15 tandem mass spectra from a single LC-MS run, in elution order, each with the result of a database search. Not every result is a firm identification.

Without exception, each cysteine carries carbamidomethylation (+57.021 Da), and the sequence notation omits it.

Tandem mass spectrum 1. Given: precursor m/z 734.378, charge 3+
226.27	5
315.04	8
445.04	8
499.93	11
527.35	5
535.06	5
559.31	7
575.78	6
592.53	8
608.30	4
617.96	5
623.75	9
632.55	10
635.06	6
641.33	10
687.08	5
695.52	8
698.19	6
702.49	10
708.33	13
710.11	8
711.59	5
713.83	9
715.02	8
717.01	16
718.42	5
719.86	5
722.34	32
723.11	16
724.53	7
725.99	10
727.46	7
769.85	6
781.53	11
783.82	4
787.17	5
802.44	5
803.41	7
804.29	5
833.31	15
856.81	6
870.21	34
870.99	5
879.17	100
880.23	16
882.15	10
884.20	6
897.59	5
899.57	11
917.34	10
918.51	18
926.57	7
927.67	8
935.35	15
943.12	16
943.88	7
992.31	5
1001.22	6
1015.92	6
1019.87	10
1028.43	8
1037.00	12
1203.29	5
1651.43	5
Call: SNDKPVQKTANTNTTTNAPAK - 99%
Cleavages seen: 11 of 20; Species: Trichococcus patagoniensis; Neutral mass: 2200.112 Da
Interpreted peaks: 315.04 -> y3, 445.04 -> b4, 499.93 -> b9++ or y5, 535.06 -> b10++, 592.53 -> b11++, 641.33 -> b6, 702.49 -> y7, 708.33 -> y14-NH3++ or y14-H2O++, 717.01 -> y14++, 803.41 -> y8, 870.21 -> y17-H2O++ or y17-NH3++, 879.17 -> y17++, 899.57 -> b17-H2O++, 917.34 -> y9, 935.35 -> b18-NH3++ or b18-H2O++, 943.12 -> y18++, 1203.29 -> y12

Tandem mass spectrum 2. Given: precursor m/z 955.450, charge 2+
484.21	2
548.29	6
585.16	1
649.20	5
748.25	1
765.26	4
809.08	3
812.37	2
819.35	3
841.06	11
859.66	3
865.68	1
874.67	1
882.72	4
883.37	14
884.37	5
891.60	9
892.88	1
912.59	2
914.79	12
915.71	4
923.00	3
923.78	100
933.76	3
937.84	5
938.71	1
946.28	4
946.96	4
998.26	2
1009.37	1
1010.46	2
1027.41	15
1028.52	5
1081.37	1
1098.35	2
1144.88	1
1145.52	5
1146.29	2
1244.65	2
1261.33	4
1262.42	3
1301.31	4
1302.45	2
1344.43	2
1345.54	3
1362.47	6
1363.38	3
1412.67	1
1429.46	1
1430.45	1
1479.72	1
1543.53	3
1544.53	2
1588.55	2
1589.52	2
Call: KTHNQGVFDAYTPEM[Oxidation]R - 99%
Cleavages seen: 11 of 15; Species: Trichococcus patagoniensis; Neutral mass: 1908.885 Da
Interpreted peaks: 548.29 -> y4, 765.26 -> b7, 812.37 -> y6, 841.06 -> y14++, 883.37 -> y7, 891.60 -> y15++, 912.59 -> b8, 946.28 -> precursor-H2O++, 1027.41 -> b9, 1028.52 -> b9 isotope, 1145.52 -> y9, 1261.33 -> b11, 1262.42 -> b11 isotope, 1301.31 -> y11, 1302.45 -> y11 isotope, 1344.43 -> b12-H2O, 1345.54 -> b12-NH3, 1362.47 -> b12, 1363.38 -> b12 isotope, 1543.53 -> y13, 1544.53 -> y13 isotope, 1588.55 -> b14, 1589.52 -> b14 isotope

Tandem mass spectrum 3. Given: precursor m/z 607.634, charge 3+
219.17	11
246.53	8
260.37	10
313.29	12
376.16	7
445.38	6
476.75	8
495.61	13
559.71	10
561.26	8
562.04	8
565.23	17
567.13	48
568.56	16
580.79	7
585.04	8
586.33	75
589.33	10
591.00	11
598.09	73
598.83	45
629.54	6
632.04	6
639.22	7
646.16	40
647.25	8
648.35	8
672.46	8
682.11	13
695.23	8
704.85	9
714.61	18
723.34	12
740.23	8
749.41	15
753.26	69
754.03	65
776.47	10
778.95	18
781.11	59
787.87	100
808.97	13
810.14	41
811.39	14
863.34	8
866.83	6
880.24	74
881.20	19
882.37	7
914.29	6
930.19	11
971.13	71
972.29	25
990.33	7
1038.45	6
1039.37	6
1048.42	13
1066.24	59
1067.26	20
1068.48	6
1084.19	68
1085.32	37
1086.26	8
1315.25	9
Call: M[Oxidation]VEQQAQTITHYDLK - 99%
Cleavages seen: 7 of 14; Species: Trichococcus patagoniensis; Neutral mass: 1819.880 Da
Interpreted peaks: 219.17 -> a2, 260.37 -> y2, 376.16 -> b3, 445.38 -> y7++, 495.61 -> y8++, 559.71 -> y9++, 723.34 -> y12++, 776.47 -> y6, 778.95 -> y13-H2O++, 781.11 -> b13++, 787.87 -> y13++, 990.33 -> y8

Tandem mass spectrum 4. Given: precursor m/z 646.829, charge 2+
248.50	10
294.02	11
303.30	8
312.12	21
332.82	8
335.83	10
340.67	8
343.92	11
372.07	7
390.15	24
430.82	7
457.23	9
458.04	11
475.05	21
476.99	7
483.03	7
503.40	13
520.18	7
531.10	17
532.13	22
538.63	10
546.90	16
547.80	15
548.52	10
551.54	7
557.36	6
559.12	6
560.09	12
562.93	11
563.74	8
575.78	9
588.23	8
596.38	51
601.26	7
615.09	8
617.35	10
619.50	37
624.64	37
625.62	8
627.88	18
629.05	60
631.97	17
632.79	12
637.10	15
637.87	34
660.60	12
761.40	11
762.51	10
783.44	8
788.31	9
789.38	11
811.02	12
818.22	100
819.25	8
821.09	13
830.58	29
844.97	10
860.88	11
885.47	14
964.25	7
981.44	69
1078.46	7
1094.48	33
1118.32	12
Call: TPLYGEELSQR - 99%
Cleavages seen: 9 of 10; Species: Trichococcus patagoniensis; Neutral mass: 1291.643 Da
Interpreted peaks: 294.02 -> b3-H2O, 303.30 -> y2, 312.12 -> b3, 390.15 -> y3, 457.23 -> b4-H2O, 475.05 -> b4, 503.40 -> y4, 532.13 -> b5, 596.38 -> y10++, 637.87 -> precursor-H2O++, 761.40 -> y6, 818.22 -> y7, 819.25 -> y7 isotope, 885.47 -> b8-H2O, 964.25 -> y8-NH3, 981.44 -> y8, 1094.48 -> y9, 1118.32 -> b10

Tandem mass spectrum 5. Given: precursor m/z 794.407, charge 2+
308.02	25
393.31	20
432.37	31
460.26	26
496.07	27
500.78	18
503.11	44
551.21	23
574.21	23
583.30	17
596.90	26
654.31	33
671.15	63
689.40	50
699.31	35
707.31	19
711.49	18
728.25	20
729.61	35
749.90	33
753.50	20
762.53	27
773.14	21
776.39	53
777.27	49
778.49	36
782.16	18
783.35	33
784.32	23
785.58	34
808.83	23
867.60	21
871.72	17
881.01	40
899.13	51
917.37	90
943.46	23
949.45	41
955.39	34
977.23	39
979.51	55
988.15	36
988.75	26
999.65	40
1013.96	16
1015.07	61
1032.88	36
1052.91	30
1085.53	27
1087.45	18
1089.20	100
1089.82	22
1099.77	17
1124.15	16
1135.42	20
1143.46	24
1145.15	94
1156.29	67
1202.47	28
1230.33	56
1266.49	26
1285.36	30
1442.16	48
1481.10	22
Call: NLSAITAEVDAAEQR - 99%
Cleavages seen: 9 of 14; Species: Trichococcus patagoniensis; Neutral mass: 1586.799 Da
Interpreted peaks: 503.11 -> y4, 574.21 -> y5, 671.15 -> b7, 728.25 -> y14-H2O++, 782.16 -> b8-H2O, 785.58 -> precursor-H2O++, 899.13 -> b9, 917.37 -> y8, 988.15 -> y9, 1085.53 -> b11, 1089.20 -> y10, 1156.29 -> b12, 1202.47 -> y11, 1285.36 -> b13

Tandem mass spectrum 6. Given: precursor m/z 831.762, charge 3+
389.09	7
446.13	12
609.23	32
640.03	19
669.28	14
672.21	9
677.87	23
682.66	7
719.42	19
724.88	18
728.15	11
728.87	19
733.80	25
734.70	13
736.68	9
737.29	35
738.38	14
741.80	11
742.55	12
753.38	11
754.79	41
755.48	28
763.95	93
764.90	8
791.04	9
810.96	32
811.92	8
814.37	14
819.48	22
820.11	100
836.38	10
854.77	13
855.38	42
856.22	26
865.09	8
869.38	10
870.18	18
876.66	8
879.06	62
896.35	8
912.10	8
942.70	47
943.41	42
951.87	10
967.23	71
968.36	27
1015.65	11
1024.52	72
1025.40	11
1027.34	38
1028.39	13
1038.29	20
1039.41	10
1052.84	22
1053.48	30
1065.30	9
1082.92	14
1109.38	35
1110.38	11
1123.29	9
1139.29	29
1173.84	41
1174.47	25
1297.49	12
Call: IANDKSLIGDPTETAMVQYGLEK - 99%
Cleavages seen: 13 of 22; Species: Trichococcus patagoniensis; Neutral mass: 2492.264 Da
Interpreted peaks: 389.09 -> y3, 446.13 -> y4, 609.23 -> y5, 677.87 -> b13++, 728.15 -> b14++, 733.80 -> y13++, 737.29 -> y6, 738.38 -> y6 isotope, 754.79 -> b15-H2O++, 763.95 -> b15++, 820.11 -> y15++, 836.38 -> y7, 855.38 -> b8, 856.22 -> b8 isotope, 876.66 -> y16++, 879.06 -> b17++, 942.70 -> b18++, 967.23 -> y8, 968.36 -> y8 isotope, 1024.52 -> b19++, 1027.34 -> b10, 1028.39 -> b10 isotope, 1038.29 -> y9, 1039.41 -> y9 isotope, 1053.48 -> b20++, 1109.38 -> b21++, 1139.29 -> y10, 1173.84 -> b22++

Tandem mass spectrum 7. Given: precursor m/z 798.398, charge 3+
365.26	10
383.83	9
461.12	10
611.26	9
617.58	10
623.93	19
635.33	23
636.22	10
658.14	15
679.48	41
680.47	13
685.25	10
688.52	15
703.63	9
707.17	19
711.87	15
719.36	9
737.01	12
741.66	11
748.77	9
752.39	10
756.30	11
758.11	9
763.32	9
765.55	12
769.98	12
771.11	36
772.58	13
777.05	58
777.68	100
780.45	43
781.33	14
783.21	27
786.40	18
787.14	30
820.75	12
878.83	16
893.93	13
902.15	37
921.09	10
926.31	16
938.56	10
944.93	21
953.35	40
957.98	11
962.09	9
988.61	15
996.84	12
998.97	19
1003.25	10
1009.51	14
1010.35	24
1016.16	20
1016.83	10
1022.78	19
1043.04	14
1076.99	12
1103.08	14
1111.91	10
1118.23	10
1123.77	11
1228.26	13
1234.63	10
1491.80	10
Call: SMGVSTIINGGQTMNPSTEDILK - 60%
Neutral mass: 2392.172 Da
Interpreted peaks: 617.58 -> y5, 623.93 -> b13++, 902.15 -> y8, 953.35 -> b19++, 1010.35 -> y19++, 1491.80 -> b15

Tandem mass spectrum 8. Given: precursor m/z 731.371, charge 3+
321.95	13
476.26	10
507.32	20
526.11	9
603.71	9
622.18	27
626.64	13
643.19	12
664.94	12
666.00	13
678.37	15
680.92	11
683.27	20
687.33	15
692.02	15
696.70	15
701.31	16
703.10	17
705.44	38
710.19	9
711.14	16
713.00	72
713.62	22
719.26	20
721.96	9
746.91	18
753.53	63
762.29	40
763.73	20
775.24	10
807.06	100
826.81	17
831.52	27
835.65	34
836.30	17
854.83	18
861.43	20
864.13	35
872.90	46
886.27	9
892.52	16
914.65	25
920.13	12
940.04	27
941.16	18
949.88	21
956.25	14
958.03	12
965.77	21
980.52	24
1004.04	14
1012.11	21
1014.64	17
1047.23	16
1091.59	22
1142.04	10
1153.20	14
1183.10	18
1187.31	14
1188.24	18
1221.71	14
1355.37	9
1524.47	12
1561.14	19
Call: NAEDAERISQELSVAGIDFK - 90%
Cleavages seen: 7 of 19; Species: Trichococcus patagoniensis; Neutral mass: 2191.091 Da
Interpreted peaks: 603.71 -> y11++, 622.18 -> b11++, 807.06 -> b15++, 835.65 -> b16++, 872.90 -> y16-H2O++, 892.52 -> b17++, 949.88 -> b18++, 1004.04 -> y18++, 1014.64 -> b19-H2O++

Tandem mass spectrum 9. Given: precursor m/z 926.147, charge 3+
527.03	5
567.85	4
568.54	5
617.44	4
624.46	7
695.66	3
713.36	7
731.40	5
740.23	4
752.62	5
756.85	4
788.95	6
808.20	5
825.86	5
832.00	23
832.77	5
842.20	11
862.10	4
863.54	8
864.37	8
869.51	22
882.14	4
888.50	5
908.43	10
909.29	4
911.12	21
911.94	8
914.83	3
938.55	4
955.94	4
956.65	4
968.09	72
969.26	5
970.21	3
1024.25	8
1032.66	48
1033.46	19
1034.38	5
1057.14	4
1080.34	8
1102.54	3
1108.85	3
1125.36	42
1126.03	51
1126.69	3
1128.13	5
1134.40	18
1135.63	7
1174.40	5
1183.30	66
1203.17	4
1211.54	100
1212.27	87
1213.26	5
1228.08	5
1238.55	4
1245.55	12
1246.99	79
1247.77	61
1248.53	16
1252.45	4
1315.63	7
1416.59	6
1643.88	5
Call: LGIAGDWENPYVTLLPKYEEAEIR - 99%
Cleavages seen: 13 of 23; Species: Trichococcus patagoniensis; Neutral mass: 2775.419 Da
Interpreted peaks: 567.85 -> y9++, 713.36 -> b7, 731.40 -> y12++, 832.00 -> y21+++, 842.20 -> b8, 863.54 -> y22-H2O+++, 869.51 -> y22+++, 911.12 -> y15++, 968.09 -> y16++, 1032.66 -> y17++, 1080.34 -> b19++, 1126.03 -> y18++, 1134.40 -> y9, 1183.30 -> y19++, 1211.54 -> y20++, 1245.55 -> b22++, 1246.99 -> y21++, 1315.63 -> b12, 1416.59 -> b13

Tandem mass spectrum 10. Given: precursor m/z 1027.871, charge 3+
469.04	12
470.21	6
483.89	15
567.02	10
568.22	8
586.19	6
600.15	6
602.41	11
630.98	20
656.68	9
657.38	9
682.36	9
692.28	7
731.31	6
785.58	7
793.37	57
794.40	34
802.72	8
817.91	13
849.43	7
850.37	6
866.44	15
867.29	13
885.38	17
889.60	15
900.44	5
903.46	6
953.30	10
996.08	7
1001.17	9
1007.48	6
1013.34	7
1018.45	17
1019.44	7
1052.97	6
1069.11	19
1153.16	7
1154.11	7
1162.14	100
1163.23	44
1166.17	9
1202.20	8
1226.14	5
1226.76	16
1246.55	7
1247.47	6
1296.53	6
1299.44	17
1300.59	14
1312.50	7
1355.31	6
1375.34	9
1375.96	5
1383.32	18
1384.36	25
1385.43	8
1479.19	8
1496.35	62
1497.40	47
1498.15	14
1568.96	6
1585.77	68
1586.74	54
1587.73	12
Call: [Gln->pyro-Glu]-QLMQFKPNVQDAIPIEEVESAESIVKR - 99%
Cleavages seen: 11 of 26; Species: Trichococcus patagoniensis; Neutral mass: 3080.591 Da
Interpreted peaks: 483.89 -> b4, 567.02 -> y15+++, 630.98 -> b5, 656.68 -> b11++, 692.28 -> b12++, 731.31 -> y6, 793.37 -> y14++, 817.91 -> y22+++, 885.38 -> y16++, 953.30 -> b8-NH3 or y25+++, 1001.17 -> y9-NH3, 1018.45 -> y9, 1019.44 -> y9 isotope, 1069.11 -> b9, 1162.14 -> y21++, 1226.14 -> y22++, 1246.55 -> y11, 1247.47 -> y11 isotope, 1299.44 -> y23++, 1312.50 -> b11, 1375.34 -> y12, 1383.32 -> b12, 1496.35 -> b13, 1497.40 -> b13 isotope, 1585.77 -> y14, 1586.74 -> y14 isotope

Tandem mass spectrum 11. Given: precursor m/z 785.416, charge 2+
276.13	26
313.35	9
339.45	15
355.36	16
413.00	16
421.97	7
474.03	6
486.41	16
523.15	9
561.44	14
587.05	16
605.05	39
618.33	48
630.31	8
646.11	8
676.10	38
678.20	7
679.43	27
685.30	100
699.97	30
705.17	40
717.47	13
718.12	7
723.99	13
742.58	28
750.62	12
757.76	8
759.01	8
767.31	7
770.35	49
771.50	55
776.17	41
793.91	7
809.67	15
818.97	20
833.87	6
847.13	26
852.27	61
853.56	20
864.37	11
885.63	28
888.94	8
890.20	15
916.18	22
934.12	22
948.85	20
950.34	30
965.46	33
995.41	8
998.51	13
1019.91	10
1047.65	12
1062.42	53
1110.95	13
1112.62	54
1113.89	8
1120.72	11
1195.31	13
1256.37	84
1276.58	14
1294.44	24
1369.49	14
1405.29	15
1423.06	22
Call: SILGSFLFSGADVEK - 99%
Cleavages seen: 9 of 14; Species: Trichococcus patagoniensis; Neutral mass: 1568.817 Da
Interpreted peaks: 276.13 -> y2, 474.03 -> y9-H2O++, 587.05 -> b6-H2O, 605.05 -> b6, 618.33 -> y6, 685.30 -> y13++, 705.17 -> y7, 718.12 -> b7, 776.17 -> precursor-H2O++, 852.27 -> y8, 965.46 -> y9, 1062.42 -> b11-H2O, 1112.62 -> y10, 1195.31 -> b12, 1256.37 -> y12, 1276.58 -> b13-H2O, 1294.44 -> b13, 1369.49 -> y13

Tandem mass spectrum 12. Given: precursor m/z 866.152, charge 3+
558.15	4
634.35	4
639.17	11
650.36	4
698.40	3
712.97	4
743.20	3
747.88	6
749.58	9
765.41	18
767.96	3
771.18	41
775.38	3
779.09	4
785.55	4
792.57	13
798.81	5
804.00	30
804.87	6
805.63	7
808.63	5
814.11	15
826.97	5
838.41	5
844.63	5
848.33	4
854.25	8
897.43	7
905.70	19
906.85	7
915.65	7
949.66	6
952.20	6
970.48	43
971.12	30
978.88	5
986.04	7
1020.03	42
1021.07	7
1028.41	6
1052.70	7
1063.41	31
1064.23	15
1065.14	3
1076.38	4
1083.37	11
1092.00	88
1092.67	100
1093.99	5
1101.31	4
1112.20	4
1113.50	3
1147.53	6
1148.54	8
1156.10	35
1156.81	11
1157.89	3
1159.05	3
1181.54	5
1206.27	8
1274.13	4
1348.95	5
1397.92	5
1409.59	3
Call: ADVQGSVEALAASLQKIEVEGVRVK - 99%
Cleavages seen: 7 of 24; Species: Trichococcus patagoniensis; Neutral mass: 2595.434 Da
Interpreted peaks: 639.17 -> b7-H2O, 771.18 -> y22+++, 814.11 -> y15++, 905.70 -> b18++ or y17++, 915.65 -> y8, 970.48 -> b10 or y18++, 1020.03 -> b20++ or y19++, 1063.41 -> y20++, 1083.37 -> y21-H2O++, 1092.00 -> y21++, 1156.10 -> y22++, 1156.81 -> y10, 1157.89 -> y10 isotope, 1397.92 -> y12

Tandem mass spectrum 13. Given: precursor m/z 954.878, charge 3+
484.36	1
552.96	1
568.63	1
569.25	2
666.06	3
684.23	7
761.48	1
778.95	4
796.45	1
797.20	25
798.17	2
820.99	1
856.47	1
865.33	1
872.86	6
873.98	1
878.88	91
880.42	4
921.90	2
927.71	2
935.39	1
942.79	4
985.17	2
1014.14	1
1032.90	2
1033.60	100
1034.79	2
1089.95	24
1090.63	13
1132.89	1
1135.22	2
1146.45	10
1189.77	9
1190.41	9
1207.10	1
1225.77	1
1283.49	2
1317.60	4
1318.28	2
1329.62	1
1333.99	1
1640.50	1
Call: VEPSASLIPVNDPTLLWINSGVATLKK - 90%
Cleavages seen: 5 of 26; Species: Trichococcus patagoniensis; Neutral mass: 2861.612 Da
Interpreted peaks: 684.23 -> b7, 797.20 -> b8, 798.17 -> b8 isotope, 872.86 -> y25-H2O+++, 878.88 -> y16++ or y25+++, 1033.60 -> y19++, 1089.95 -> y20++, 1146.45 -> y21++, 1190.41 -> y22++, 1317.60 -> y25++

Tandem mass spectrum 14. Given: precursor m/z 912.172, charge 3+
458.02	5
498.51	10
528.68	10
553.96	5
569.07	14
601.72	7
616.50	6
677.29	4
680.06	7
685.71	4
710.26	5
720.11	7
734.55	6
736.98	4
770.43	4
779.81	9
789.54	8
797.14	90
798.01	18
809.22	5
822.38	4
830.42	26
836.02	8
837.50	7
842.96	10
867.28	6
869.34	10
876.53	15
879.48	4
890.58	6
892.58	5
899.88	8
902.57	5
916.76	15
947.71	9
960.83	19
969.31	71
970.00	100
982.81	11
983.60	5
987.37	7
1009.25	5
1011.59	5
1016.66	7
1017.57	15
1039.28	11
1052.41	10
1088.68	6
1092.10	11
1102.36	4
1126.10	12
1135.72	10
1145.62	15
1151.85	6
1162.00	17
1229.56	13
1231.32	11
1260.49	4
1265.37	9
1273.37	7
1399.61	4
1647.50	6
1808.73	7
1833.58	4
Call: VEPSASLIPVNDPTLLWINSGVATLK - 90%
Cleavages seen: 6 of 25; Species: Trichococcus patagoniensis; Neutral mass: 2733.494 Da
Interpreted peaks: 789.54 -> y8, 797.14 -> b8, 798.01 -> b8 isotope, 876.53 -> b9-H2O, 902.57 -> y9, 916.76 -> b17++, 970.00 -> y18++, 1017.57 -> y19-NH3++ or y19-H2O++, 1088.68 -> y10, 1126.10 -> y21++, 1162.00 -> y22++, 1229.56 -> b24-H2O++ or b24-NH3++

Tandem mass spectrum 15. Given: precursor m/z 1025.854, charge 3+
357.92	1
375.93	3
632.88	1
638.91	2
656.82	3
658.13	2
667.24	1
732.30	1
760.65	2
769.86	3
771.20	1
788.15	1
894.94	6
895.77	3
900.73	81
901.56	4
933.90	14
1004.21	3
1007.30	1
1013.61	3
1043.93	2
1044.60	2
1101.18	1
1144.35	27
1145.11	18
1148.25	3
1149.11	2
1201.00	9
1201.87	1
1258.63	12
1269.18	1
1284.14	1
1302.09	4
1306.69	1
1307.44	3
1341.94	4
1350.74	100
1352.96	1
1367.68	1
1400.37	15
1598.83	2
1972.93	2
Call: EM[Oxidation]VPSDISNDEMIALALGNSVIKEGIEGK - 90%
Cleavages seen: 7 of 28; Species: Trichococcus patagoniensis; Neutral mass: 3074.540 Da
Interpreted peaks: 375.93 -> b3, 894.94 -> y26-H2O+++, 900.73 -> y26+++, 933.90 -> y27+++, 1144.35 -> y22++, 1201.00 -> y23++, 1258.63 -> y24++, 1302.09 -> y25++, 1341.94 -> y26-H2O++, 1350.74 -> y26++, 1400.37 -> y27++, 1598.83 -> y16

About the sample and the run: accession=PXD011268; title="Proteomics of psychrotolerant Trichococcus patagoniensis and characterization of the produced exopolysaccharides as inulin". The sample originates from Trichococcus patagoniensis. Cells lysed by French press; 40 µg protein run briefly on SDS gel, Coomassie stained, reduced and carbamidomethylated, cut into 4 slices, in-gel trypsin digestion; nanoLC–LTQ-Orbitrap XL MS/MS. For digestion, trypsin was used. Fragment ions were generated by CID. Fragment m/z values are accurate only to about 0.5.